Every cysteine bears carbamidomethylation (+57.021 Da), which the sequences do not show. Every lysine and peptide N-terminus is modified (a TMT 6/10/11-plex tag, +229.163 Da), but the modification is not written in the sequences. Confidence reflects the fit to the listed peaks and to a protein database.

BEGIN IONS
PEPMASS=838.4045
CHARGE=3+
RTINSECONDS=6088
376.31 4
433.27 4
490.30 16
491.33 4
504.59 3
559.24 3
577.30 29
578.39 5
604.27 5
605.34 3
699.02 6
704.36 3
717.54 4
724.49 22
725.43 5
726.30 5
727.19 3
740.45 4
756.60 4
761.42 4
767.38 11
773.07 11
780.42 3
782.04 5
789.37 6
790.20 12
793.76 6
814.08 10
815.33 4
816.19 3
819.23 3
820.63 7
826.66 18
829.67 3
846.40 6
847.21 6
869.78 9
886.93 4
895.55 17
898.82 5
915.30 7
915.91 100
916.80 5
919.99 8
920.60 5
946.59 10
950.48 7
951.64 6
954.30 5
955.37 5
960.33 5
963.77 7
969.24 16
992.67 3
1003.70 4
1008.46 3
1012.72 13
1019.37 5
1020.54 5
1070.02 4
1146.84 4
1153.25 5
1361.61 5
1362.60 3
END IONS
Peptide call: LTDEDFS(ph)PFGSGGGLFSGGK
Confidence: 95%
Other possibilities: none
Formula: C104[13C]8H168N23[15N]2O38P
Cleavages seen: 9 of 19
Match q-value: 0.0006
Order taken from the database: L1-F6, P8-F9, G10-S11, G12-L15
Peaks accounted for: 577.30 (y4) | 724.49 (y5) | 895.55 (b15^2) | 969.24 (b16^2 or y17-H2O^2) | 490.30 (y3) | 1012.72 (b17^2) | 790.20 (b14-H3PO4^2) | 773.07 (b12-H2O^2) | 919.99 (b16-H3PO4^2) | 950.48 (b6) | 699.02 (y13^2) | 846.40 (b15-H3PO4^2) | 725.43 (y5+i) | 1020.54 (b19-H3PO4^2) | 1361.61 (b9) | 578.39 (y4+i) | 433.27 (y2) | 376.31 (y1) | 491.33 (y3+i) | 761.42 (b13-H3PO4^2) | 1008.46 (y9) | 1362.60 (b9+i) | 704.36 (b11-H3PO4^2)

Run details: The sample was prepared from Homo sapiens. Sample conditions: strain: HEK293T; material: cells; extract: phosphopeptide enrichment (Fe-NTA); fraction: 6. Digestion of the proteins employed trypsin. Note that the data were acquired on Orbitrap Fusion Lumos with CID fragmentation. Expect fragment mass errors of up to 0.5 m/z.